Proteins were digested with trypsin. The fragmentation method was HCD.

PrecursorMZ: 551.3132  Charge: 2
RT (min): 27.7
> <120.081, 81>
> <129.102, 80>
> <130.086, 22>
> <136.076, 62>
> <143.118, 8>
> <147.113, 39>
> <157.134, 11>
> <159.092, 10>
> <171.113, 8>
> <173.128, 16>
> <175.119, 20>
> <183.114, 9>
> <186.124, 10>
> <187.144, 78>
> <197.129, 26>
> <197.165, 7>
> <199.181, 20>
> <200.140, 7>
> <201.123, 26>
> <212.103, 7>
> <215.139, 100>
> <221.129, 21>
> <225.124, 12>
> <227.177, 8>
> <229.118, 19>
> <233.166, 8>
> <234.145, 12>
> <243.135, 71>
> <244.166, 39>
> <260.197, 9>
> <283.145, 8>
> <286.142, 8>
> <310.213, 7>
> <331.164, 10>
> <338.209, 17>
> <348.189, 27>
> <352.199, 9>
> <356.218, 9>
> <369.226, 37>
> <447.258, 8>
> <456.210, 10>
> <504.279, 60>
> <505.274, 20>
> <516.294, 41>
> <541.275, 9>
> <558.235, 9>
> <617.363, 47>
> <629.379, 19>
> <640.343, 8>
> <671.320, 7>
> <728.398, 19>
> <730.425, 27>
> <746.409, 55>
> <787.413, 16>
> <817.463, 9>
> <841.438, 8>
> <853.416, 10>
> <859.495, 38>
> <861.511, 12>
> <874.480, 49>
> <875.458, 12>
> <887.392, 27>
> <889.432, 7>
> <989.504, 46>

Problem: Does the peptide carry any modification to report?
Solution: No, none to report.

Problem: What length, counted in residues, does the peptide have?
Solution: 10 residues.

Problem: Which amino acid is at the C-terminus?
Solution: Lysine, K.

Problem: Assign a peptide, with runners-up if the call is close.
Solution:
  ELIEIGVNSK	99%

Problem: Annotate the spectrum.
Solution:
y1-H2O: 129.102
y1-NH3: 130.086
y1: 147.113
a2: 215.139
b2-H2O: 225.124
y2: 234.145
b2: 243.135
y3-NH3: 331.164
b3-H2O: 338.209
y3: 348.189
b3: 356.218
y4: 447.258
y5: 504.279
y6: 617.363
y7-H2O: 728.398
y7: 746.409
y8: 859.495
Apparently also in the isolation window: IDGSTIFPPR [z=2] - y1 175.119, b2 229.118, b3 286.142, y3 369.226, y4 516.294, y5 629.379, y6 730.425, y7 817.463, y8 874.480, y9 989.504